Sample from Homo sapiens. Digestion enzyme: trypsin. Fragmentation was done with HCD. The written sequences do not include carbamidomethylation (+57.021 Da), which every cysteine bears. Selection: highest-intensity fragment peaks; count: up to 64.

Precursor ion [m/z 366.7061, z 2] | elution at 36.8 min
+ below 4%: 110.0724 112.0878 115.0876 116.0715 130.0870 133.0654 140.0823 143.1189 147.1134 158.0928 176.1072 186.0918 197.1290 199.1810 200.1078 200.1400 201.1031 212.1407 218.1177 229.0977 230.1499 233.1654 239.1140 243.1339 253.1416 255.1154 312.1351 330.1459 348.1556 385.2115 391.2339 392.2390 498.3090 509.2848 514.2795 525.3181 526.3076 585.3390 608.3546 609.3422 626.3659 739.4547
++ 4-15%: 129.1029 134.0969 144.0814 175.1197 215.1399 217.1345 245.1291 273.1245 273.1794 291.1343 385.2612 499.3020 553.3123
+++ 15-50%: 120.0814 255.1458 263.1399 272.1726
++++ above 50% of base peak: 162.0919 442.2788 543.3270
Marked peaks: y1 = 175.1197; y2 = 272.1726; y3 = 385.2612; y4 = 442.2788; y5 = 543.3270; b2 = 291.1343; b3 = 348.1556; y1-NH3 = 158.0928; y2-NH3 = 255.1458; y5-H2O = 525.3181; b2-H2O = 273.1245; b3-H2O = 330.1459; a1 = 162.0919; a2 = 263.1399; immonium R-NH3 = 112.0878; immonium F = 120.0814
Top candidate: [Acetyl]-FTGLPR (confidence 98%)
Modifications: acetylation on the N-terminus
Monoisotopic mass: 731.3966 Da
Share of listed intensity explained: 72%